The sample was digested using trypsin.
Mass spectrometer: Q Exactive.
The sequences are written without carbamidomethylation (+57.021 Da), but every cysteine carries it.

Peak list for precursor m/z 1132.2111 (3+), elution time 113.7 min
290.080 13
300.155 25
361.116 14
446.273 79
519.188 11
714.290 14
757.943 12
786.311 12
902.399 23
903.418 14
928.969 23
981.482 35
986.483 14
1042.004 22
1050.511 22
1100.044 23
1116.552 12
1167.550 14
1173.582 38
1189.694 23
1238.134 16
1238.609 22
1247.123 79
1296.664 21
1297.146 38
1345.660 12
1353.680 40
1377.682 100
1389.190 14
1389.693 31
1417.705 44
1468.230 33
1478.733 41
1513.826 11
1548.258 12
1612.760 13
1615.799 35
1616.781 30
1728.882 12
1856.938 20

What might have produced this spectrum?
VAECTGANVFFVQDGALHTPIADCFLDGITR (0.99)

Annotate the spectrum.
ion	m/z
y4	446.273
y8	981.482
y10	1167.550
y12	1377.682
y13	1478.733
y14	1615.799
y15	1728.882
y17	1856.938
y17++	928.969
y18++	986.483
y19++	1050.511
y20++	1100.044
y21++	1173.582
y22++	1247.123
y23++	1296.664
y24++	1353.680
y25++	1389.190
y26++	1417.705
y27++	1468.230
y28++	1548.258
y29++	1612.760
b3	300.155
b9	902.399
y19-NH3++	1042.004
y22-NH3++	1238.609
b8-NH3	786.311
int. EC	290.080
int. AEC	361.116
y25++ M+1	1389.693